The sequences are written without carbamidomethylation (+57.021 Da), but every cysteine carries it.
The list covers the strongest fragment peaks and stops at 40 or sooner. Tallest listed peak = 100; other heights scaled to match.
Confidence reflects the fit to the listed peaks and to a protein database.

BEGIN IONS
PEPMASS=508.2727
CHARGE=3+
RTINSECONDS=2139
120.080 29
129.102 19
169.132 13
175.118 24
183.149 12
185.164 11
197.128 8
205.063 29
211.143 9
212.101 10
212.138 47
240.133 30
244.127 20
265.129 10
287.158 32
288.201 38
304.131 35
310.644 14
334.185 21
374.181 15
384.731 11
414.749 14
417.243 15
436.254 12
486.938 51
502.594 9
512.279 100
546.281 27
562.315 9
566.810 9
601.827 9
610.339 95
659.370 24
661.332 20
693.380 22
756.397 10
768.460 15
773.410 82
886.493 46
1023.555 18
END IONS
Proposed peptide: M[Oxidation]GVPVHINIEEIR (almost certain, 99%)
Modifications: oxidation on M1
Chemical formula: C66H111N19O20S
Theoretical neutral mass: 1521.7973 Da
Precursor error: -0.7 ppm
Backbone bonds with an ion: 10 of 12
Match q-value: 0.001
Neutral mass: 1521.796 Da
Ion assignments:
m/z 175.118: y1
m/z 288.201: y2
m/z 417.243: y3
m/z 546.281: y4
m/z 659.370: y5
m/z 773.410: y6
m/z 886.493: y7
m/z 1023.555: y8
m/z 512.279: y8^2
m/z 610.339: y10^2
m/z 205.063: b2
m/z 304.131: b3
m/z 601.827: y10-17^2
m/z 240.133: b3-64
m/z 436.254: b5-64
m/z 486.938: precursor-64^3
m/z 502.594: precursor-17^3
m/z 169.132: internal VP-28
m/z 197.128: internal VP
m/z 334.185: internal PVH

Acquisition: The enzyme used for digestion was trypsin. Instrument used: Orbitrap Exploris 480. Fragmentation used: HCD.